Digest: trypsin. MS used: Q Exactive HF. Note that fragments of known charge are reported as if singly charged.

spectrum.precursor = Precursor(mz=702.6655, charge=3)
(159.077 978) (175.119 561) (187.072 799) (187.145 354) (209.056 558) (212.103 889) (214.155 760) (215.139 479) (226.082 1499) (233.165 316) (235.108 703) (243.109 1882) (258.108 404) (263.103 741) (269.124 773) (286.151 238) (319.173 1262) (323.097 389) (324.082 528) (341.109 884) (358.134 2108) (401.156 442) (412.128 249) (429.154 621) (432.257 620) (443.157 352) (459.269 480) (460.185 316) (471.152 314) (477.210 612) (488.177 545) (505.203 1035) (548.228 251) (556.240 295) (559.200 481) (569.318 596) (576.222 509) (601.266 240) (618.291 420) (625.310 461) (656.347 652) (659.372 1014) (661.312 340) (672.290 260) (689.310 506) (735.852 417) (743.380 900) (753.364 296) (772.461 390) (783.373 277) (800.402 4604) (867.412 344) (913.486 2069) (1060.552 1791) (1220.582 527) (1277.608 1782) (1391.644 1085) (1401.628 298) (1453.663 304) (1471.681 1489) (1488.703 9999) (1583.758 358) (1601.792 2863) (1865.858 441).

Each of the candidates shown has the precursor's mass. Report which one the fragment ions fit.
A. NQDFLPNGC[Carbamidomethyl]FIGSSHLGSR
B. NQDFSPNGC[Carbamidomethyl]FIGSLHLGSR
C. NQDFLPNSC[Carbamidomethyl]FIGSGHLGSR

A (NQDFLPNGC[Carbamidomethyl]FIGSSHLGSR). Compare the matched b and y ions: 18 for A, 8 for B and 12 for C.

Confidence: firm
Peak annotations: y1 (175.119), y3 (319.173), y4 (432.257), y5 (569.318), y6 (656.347), y7 (743.380), y8 (800.402), y9 (913.486), y10 (1060.552), y11 (1220.582), y12 (1277.608), y13 (1391.644), y14 (1488.703), y15 (1601.792), b2 (243.109), b3 (358.134), b4 (505.203), b5 (618.291), y8-NH3 (783.373), y14-NH3 (1471.681), y14-H2O^2 (735.852), b2-NH3 (226.082), b3-NH3 (341.109), b4-NH3 (488.177), b5-NH3 (601.266), a4 (477.210), internal PN (212.103), internal DF-CO (235.108), internal DF (263.103), internal PNG (269.124), internal PNGC[Carbamidomethyl] (429.154), internal PNGC[Carbamidomethyl]F (576.222), internal PNGC[Carbamidomethyl]FI (689.310)